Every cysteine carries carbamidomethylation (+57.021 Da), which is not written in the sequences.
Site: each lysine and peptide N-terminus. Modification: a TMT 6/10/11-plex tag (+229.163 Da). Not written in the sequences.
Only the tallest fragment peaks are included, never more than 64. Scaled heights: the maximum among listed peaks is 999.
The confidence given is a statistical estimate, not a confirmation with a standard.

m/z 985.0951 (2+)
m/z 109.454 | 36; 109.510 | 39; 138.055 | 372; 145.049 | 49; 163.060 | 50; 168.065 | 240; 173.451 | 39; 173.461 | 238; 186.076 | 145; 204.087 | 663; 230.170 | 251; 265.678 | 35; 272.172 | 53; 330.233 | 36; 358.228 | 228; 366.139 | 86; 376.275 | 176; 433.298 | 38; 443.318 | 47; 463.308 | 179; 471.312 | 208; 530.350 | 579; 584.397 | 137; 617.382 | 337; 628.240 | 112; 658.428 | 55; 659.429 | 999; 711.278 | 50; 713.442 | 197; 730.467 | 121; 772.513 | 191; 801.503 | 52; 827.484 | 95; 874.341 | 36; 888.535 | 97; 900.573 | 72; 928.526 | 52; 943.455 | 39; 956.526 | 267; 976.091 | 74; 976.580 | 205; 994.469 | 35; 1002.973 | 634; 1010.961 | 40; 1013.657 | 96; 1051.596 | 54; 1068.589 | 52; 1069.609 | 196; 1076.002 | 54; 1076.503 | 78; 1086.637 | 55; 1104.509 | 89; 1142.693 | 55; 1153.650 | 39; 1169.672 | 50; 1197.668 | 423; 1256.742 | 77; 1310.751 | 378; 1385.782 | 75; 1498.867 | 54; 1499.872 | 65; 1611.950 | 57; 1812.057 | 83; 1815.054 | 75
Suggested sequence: QILENELQIPVSK, probability 0.99
Mods: only the fixed ones | Molecular formula: C83[13C]8H155N19[15N]2O26 | Monoisotopic mass: 1968.1661 Da | Precursor mass error: +4.8 ppm | Intensity explained: 51% | Backbone bonds with an ion: 11 of 12 | Precursor neutral mass: 1968.176 Da
Peaks accounted for: 659.429: y4, 1197.668: b8, 1310.751: b9, 956.526: b6, 230.170: cleaved tag, 358.228: b1, 471.312: b2, 976.580: precursor-NH3++, 713.442: b4, 1069.609: b7, 772.513: y5, 463.308: y2, 376.275: y1, 584.397: b3, 1013.657: y7, 827.484: b5, 1256.742: y9, 1385.782: y10, 976.091: precursor-H2O++, 900.573: y6, 1499.872: y11 isotope, 1611.950: y12, 1142.693: y8, 1498.867: y11, 1051.596: b7-H2O, 928.526: a6, 1169.672: a8, 443.318: a2, 330.233: a1

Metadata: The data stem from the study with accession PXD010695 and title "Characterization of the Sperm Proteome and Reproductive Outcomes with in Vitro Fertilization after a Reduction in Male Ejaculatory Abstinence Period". The origin of the sample is Homo sapiens. Sample details: material: sperm from semen; clinical group: normal. Protein digestion was performed with trypsin. MS2 spectra: HCD, acquired on Orbitrap Fusion.